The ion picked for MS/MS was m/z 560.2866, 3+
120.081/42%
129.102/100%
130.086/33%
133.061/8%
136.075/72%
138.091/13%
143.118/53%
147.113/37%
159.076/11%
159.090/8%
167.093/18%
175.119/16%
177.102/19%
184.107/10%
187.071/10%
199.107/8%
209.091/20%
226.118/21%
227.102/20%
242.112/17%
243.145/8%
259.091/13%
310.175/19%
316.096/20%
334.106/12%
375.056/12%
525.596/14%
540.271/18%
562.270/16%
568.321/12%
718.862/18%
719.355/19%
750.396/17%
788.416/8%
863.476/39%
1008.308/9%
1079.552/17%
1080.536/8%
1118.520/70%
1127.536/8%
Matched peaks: y1 +K = 147.113, y2 +Y = 310.175, y5 +H(+57.02)VF = 750.396, y6 +L = 863.476, y8 +TD = 1079.552, y8²⁺ = 540.271, y11²⁺ +EEV = 718.862, b2 +NK = 243.145, b9²⁺ = 562.270, y1-H2O = 129.102, y1-NH3 = 130.086, b2-NH3 = 226.118, b4-H2O²⁺ = 242.112, int. EE = 259.091, imm. F = 120.081, imm. Y = 136.075
Proposed peptides: {"NKEEVTDLH(+57.02)VFYK": "90%"}
Mods: carbamidomethylation on H9
Backbone bonds with an ion: 7 of 12
Organism: Flavobacterium johnsoniae
Order not fixed by the main ion series: N1-K2, E3-V5, T6-D7, V10-F11

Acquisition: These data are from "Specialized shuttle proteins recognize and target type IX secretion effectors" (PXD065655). Taxonomy: Flavobacterium johnsoniae. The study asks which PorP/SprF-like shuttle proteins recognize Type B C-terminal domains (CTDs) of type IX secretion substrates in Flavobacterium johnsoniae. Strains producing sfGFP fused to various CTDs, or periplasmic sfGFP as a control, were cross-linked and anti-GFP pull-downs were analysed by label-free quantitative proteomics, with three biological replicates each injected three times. The sample: strain: CJ1827 (streptomycin-resistant derivative of ATCC 17061); material: cell lysate; medium: Casitone Yeast Extract (CYE); extract: anti-GFP co-immunoprecipitation after DSSO cross-linking. Digestion enzyme: trypsin. Measurements were performed with Q Exactive Plus as the instrument. Note that fragments of known charge are reported as if singly charged.